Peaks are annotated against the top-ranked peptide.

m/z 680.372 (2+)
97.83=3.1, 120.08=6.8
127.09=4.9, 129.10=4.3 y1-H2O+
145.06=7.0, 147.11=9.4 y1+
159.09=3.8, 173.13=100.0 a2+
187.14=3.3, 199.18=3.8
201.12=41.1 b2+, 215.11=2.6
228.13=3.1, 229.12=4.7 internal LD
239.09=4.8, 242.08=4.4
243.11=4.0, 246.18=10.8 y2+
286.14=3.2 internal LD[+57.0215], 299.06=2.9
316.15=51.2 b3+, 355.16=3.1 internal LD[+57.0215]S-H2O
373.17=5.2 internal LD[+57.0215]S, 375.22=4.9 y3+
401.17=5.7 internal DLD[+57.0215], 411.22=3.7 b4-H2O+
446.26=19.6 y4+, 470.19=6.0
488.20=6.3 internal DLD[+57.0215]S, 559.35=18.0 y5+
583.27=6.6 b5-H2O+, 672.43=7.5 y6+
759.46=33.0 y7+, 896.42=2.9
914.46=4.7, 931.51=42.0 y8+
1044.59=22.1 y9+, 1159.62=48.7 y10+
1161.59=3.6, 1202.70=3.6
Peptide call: SLDLD[+57.0215]SIIAEVK
Posterior probability: 90%
PTMs: carbamidomethylation on D5
Calculated mass: 1358.7293 Da
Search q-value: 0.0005
Source protein: Keratin, type II cytoskeletal 1 (KRT1, P04264)
Protein positions: 344-355
Neutral mass: 1358.729 Da

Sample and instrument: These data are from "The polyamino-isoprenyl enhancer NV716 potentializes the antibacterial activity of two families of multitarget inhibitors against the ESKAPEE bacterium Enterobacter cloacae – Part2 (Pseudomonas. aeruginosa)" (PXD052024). Source organism: Pseudomonas aeruginosa BWHPSA046. Conditions of this sample: strain: PAO1; material: total cell lysate; extract: streptavidin enrichment of desthiobiotin-clicked proteins. The peptides result from digestion with trypsin. The mass spectrometer was Q Exactive Plus. The software merged each recognised isotope cluster into one peak at charge 1.